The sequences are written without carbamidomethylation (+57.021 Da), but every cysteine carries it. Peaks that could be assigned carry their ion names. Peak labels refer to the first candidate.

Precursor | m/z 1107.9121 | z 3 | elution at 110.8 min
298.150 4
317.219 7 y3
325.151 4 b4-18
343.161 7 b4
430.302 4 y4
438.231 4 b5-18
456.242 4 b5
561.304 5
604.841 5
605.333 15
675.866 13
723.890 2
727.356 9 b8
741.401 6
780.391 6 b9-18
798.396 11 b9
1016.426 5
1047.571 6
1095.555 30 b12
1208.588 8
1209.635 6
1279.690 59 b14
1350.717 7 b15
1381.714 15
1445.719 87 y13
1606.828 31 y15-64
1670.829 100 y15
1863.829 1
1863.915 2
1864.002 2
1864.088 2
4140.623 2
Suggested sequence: EGGVLGDVAPTVLAAMGLPQPEEM[Oxidation]TGQNLLVKA 90%
Calculated monoisotopic mass: 3320.6996 Da; Share of listed intensity explained: 79%; Backbone bonds with an ion: 11 of 32; Taxon: Sordaria macrospora

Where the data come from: Sampled organism(s): Sordaria macrospora. The sample: strain: R19027 (wild type); genotype: wild type; genome: PRJNA391581; material: mycelium; time: 7 days; medium: BMM liquid medium; method: trypsin digestion, pH 8. Proteins were subjected to digestion with trypsin.